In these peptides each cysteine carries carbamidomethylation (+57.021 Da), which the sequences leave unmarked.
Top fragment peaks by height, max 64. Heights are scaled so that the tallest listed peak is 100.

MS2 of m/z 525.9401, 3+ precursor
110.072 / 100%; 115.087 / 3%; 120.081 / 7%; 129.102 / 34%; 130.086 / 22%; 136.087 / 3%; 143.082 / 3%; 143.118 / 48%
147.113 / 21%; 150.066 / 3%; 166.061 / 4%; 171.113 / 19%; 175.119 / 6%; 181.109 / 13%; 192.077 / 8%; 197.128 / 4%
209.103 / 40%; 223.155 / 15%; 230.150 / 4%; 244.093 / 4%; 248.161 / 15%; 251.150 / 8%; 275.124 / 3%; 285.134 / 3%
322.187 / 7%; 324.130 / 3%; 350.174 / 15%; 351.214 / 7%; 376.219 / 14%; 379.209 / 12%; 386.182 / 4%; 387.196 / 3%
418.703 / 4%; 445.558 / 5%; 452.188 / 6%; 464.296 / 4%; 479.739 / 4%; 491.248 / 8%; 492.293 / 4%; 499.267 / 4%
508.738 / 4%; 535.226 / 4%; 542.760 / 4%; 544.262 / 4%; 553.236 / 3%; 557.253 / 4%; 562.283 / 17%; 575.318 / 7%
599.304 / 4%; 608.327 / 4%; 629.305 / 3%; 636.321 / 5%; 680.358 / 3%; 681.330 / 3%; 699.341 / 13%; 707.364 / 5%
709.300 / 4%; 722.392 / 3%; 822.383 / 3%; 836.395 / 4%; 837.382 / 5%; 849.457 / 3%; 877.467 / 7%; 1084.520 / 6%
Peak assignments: 110.07: imm. H; 120.08: imm. F; 129.10: y1-H2O; 130.09: y1-NH3; 143.12: a2; 147.11: y1; 171.11: b2; 181.11: int(AH-CO); 209.10: int(AH); 223.16: int(HI-CO); 230.15: y2-H2O; 244.09: int(ADG); 248.16: y2; 251.15: int(HI); 275.12: int(HH); 285.13: int(FH); 322.19: int(IAH); 324.13: int(HAD); 350.17: y7++; 351.21: a4; 376.22: y4; 379.21: b4; 386.18: int(TFH); 418.70: y8++; 445.56: y12+++; 464.30: a5; 491.25: y5; 492.29: b5; 499.27: int(HITF); 542.76: y10++; 562.28: y6; 599.30: y11++; 629.31: b12++; 681.33: y7-H2O; 699.34: y7; 722.39: b7-H2O; 836.40: y8; 877.47: b8; 1084.52: y10
Hits:
  GIAHITFHHADGATK [99%]
Formula: C70H106N22O20 | Calculated monoisotopic mass: 1574.7954 Da | Precursor mass error: +2.0 ppm | Intensity explained: 83% | Bond coverage: 12 of 14 | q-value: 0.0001 | Protein: RNA binding domain-containing protein (NCU01793, Q1K554) | Protein positions: 112-126 | Protein's organism: Neurospora crassa | Neutral mass: 1574.798 Da | Order taken from the database: G1-I2, T6-F7

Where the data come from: Origin (species): Neurospora crassa. Sample details: strain: FGSC 2489; genotype: wild type; medium: Vogel's salts, pre-grown on 2% sucrose; treatment: glucomannodextrins; dose: 2 mM; time: 2 minute. Protease for the digest: trypsin. What were the spectra measured on? Q Exactive.